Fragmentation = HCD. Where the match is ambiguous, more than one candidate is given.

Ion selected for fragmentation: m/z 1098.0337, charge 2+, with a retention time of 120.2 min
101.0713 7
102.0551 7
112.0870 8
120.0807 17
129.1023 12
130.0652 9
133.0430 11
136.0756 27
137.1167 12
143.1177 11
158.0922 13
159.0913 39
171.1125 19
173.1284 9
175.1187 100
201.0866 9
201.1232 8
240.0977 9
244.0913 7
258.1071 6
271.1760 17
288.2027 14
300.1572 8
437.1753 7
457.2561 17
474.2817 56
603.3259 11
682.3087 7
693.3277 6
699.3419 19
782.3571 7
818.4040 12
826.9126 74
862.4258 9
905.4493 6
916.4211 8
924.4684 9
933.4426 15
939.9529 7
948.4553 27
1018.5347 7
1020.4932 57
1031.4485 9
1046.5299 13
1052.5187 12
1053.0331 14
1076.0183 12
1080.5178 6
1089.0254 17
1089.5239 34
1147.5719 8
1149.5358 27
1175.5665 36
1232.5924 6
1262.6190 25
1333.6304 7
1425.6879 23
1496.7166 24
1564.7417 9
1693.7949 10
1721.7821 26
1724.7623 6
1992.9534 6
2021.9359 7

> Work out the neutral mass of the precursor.
2194.053 Da, where the mass equals 2 times (m/z − 1.00728).

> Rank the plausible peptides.
1. VAEQDRAYLEGTC(+57.02)VEWLR | near certain

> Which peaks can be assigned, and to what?
| m/z | ion |
|---|---|
| 101.0713 | immonium Q |
| 102.0551 | immonium E |
| 112.0870 | immonium R-NH3 |
| 133.0430 | immonium C(cam) |
| 136.0756 | immonium Y |
| 143.1177 | a2+ |
| 158.0922 | y1-NH3+ |
| 159.0913 | immonium W |
| 171.1125 | b2+ |
| 175.1187 | y1+ |
| 201.0866 | int(AE) |
| 240.0977 | int(EQ-H2O) |
| 244.0913 | int(QD) |
| 258.1071 | int(EQ) |
| 271.1760 | y2-NH3+ |
| 288.2027 | y2+ |
| 300.1572 | b3+ |
| 457.2561 | y3-NH3+ |
| 474.2817 | y3+ |
| 603.3259 | y4+ |
| 682.3087 | b6-NH3+ |
| 699.3419 | b6+ |
| 818.4040 | y13-NH3++ |
| 826.9126 | y13++ |
| 862.4258 | y6+ |
| 905.4493 | a8+ |
| 916.4211 | b8-NH3+ |
| 933.4426 | b8+ |
| 939.9529 | y15-NH3++ |
| 948.4553 | y15++ |
| 1018.5347 | a9+ |
| 1020.4932 | y8+ |
| 1046.5299 | b9+ |
| 1089.0254 | p-H2O++ |
| 1089.5239 | p-NH3++ |
| 1147.5719 | a10+ |
| 1149.5358 | y9+ |
| 1175.5665 | b10+ |
| 1232.5924 | b11+ |
| 1262.6190 | y10+ |
| 1333.6304 | b12+ |
| 1425.6879 | y11+ |
| 1496.7166 | y12+ |
| 1693.7949 | a15+ |
| 1721.7821 | b15+ |